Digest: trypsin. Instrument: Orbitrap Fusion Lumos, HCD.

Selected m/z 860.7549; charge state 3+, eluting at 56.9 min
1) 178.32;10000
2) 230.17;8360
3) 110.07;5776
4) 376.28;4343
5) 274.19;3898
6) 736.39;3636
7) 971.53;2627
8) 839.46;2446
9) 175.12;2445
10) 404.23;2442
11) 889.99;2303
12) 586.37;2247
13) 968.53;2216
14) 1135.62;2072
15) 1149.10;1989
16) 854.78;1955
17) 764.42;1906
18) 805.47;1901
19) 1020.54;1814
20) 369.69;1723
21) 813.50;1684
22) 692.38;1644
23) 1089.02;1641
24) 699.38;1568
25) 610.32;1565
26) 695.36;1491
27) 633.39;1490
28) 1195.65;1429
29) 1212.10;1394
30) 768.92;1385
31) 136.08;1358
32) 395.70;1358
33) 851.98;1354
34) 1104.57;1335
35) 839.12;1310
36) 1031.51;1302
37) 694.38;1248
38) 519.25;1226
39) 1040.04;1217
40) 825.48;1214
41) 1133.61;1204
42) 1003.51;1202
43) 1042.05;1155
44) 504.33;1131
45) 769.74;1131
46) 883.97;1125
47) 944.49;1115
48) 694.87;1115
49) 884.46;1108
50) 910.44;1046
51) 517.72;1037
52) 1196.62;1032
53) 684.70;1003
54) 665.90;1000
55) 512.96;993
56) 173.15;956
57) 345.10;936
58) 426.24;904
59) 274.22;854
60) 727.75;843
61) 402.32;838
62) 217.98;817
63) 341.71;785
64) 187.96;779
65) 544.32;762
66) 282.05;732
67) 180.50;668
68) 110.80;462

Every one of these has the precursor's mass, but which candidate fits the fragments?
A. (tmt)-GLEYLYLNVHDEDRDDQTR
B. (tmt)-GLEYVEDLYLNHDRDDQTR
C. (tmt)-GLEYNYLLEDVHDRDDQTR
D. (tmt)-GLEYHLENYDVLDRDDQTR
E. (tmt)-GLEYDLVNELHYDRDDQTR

A ((tmt)-GLEYLYLNVHDEDRDDQTR). Count of matched b and y ions: 11 for A, 7 for B, 8 for C, 7 for D and 8 for E.

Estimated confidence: almost certain, 99%
Fragment matches: Imm-H = 110.07, Imm-Y = 136.08, y1 = 175.12, whole tag = 230.17, y6^2+ = 395.70, y3 = 404.23, y8^2+ = 517.72, y4 = 519.25, b4 = 692.38, b5 = 805.47, b6 = 968.53, b15^2+ = 1031.51, b16^2+ = 1089.02, b8 = 1195.65